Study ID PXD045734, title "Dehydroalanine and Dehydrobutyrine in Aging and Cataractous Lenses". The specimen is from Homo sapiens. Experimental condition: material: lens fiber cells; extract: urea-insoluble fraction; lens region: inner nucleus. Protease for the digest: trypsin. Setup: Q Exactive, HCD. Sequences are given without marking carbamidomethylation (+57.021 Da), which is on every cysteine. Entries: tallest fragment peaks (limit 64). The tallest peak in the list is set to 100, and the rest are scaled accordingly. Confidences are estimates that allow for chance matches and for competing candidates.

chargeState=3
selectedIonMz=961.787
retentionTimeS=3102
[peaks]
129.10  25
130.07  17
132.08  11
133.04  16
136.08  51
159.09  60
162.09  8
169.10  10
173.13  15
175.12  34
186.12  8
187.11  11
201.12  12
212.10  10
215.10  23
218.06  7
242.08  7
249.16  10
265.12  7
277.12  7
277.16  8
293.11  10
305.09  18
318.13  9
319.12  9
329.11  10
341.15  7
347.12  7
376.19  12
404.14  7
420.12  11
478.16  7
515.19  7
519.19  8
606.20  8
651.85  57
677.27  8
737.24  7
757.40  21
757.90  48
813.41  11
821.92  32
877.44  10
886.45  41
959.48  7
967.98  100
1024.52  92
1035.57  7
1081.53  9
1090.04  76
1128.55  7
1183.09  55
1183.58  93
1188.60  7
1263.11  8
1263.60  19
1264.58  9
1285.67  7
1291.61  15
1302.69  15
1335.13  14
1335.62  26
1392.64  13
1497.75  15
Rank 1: VDSGCWMLYEQPN[Deamidated]YSGLQYFLRR (confidence 0.98)
Modified residues: deamidation on N13 | Elemental formula: C130H187N33O38S2 | Calculated mass: 2882.3156 Da | Intensity explained: 83% | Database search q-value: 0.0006 | Source protein: Gamma-crystallin D (CRYGD, P07320) | Position in protein: 38-60 | Species: Homo sapiens | Neutral mass: 2882.339 Da
Annotated peaks:
967.98: y15 2+
1183.58: y18 2+ isotope
1024.52: y16 2+
1090.04: y17 2+
159.09: imm. W
651.85: y10 2+
1183.09: y18 2+
136.08: imm. Y
757.90: y12 2+
886.45: y14 2+
175.12: y1
821.92: y13 2+
1335.62: y21 2+ isotope
215.10: b2
1263.60: y19 2+ isotope
305.09: internal-SGC
133.04: imm. C(cam)
1291.61: y20 2+
1497.75: y12-NH3
1302.69: y10
1335.13: y21 2+
1392.64: y22 2+
813.41: y13-NH3 2+
420.12: internal-DSGC
187.11: a2
249.16: internal-LY-CO
877.44: y14-H2O 2+
293.11: internal-YE
318.13: internal-WM
319.12: internal-CW-CO
1081.53: y17-NH3 2+
1263.11: y19 2+
277.16: internal-LY
519.19: b5
347.12: internal-CW
218.06: internal-GC
341.15: b4-H2O
1035.57: y8-NH3
404.14: internal-GCW
265.12: internal-YE-CO
1285.67: y10-NH3
959.48: y15-NH3 2+
478.16: internal-CWM